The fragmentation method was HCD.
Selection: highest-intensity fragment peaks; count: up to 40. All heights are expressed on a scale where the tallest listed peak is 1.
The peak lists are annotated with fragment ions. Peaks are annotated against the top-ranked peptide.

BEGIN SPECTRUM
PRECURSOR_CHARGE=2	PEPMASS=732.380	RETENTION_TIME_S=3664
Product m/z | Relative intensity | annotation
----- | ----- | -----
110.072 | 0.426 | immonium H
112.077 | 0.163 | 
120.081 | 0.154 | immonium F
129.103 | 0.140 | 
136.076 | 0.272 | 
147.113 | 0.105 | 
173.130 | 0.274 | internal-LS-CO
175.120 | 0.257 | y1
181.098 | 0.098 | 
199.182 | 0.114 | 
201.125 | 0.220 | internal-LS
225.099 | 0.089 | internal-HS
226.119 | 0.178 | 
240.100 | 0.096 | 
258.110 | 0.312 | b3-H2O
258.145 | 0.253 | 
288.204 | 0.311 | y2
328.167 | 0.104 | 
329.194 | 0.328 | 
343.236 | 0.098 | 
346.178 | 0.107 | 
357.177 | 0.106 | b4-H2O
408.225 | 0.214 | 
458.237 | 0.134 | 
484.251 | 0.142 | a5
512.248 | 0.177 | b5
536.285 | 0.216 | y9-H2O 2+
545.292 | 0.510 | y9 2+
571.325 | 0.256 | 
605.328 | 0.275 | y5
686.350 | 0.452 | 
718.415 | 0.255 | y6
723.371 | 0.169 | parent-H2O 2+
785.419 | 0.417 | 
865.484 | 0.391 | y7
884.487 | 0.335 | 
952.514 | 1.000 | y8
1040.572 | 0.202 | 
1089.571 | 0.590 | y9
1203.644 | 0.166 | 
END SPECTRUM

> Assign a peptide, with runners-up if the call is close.
TSSVHSFLSTELR (prob. 0.99)

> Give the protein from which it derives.
KN motif and ankyrin repeat domain-containing protein 4 (KANK4, Q5T7N3), residues 488 to 500.

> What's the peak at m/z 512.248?
At m/z 512.248: b5, corresponding to the first 5 residues (TSSVH), charge 1+.